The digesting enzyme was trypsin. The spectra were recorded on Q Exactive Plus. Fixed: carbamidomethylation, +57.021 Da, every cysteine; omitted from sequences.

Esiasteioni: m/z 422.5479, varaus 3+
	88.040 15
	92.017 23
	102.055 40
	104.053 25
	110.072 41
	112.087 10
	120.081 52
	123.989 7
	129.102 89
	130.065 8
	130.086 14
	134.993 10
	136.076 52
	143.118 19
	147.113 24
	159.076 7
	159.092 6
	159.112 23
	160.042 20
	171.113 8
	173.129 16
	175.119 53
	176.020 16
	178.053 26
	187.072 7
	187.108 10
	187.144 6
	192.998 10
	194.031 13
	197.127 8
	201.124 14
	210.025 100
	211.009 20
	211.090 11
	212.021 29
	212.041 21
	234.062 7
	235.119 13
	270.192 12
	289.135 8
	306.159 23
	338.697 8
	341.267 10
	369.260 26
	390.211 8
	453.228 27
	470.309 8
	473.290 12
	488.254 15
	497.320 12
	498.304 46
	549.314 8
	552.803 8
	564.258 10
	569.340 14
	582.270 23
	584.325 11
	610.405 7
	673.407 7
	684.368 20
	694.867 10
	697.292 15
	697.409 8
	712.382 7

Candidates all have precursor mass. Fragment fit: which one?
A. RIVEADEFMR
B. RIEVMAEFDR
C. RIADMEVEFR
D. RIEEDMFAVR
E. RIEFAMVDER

Final answer: A, RIVEADEFMR. Matching the b and y ions to the spectrum gives 10 for A, 3 for B, 2 for C, 2 for D and 2 for E.

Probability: 0.99
What each peak is:
- 88.04: immonium D
- 102.06: immonium E
- 104.05: immonium M
- 112.09: immonium R-NH3
- 120.08: immonium F
- 175.12: y1
- 270.19: b2
- 289.14: y2-NH3
- 306.16: y2
- 341.27: a3
- 369.26: b3
- 453.23: y3
- 470.31: a4
- 498.30: b4
- 564.26: y4-H2O
- 569.34: b5
- 582.27: y4
- 684.37: b6
- 697.29: y5